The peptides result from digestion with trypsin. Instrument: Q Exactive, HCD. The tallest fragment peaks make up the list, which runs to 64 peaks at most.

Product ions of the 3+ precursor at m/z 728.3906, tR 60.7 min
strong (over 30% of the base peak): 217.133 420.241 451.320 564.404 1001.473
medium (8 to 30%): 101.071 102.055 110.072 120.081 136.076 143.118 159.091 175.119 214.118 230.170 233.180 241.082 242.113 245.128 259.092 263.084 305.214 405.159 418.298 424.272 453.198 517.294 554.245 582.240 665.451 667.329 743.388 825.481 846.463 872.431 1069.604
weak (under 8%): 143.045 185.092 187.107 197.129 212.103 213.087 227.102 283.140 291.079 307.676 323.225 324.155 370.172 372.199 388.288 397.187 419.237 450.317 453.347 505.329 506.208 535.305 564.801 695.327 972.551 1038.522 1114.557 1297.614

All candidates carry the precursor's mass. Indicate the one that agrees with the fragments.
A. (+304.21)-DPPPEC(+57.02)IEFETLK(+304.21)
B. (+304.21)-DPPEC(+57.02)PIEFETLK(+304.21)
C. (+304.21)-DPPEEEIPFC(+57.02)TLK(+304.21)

C fits best. Matched ions (b and y): 5 for A, 6 for B and 13 for C.

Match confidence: secure, 99%
Marked peaks:
102.055 → imm E
120.081 → imm F
217.133 → internal PF-CO
227.102 → internal PE
241.082 → internal EE-H2O
245.128 → internal PF
259.092 → internal EE
305.214 → cleaved tag
324.155 → internal PPE
405.159 → internal PFC(+57.02)
420.241 → b1+
451.320 → y1+
453.198 → internal PPEE
506.208 → internal PFC(+57.02)T
517.294 → b2+
535.305 → y6++
564.404 → y2+
582.240 → internal PPEEE
665.451 → y3+
695.327 → internal PPEEEI
743.388 → b4+
825.481 → y4+
872.431 → b5+
972.551 → y5+
1001.473 → b6+
1069.604 → y6+
1114.557 → b7+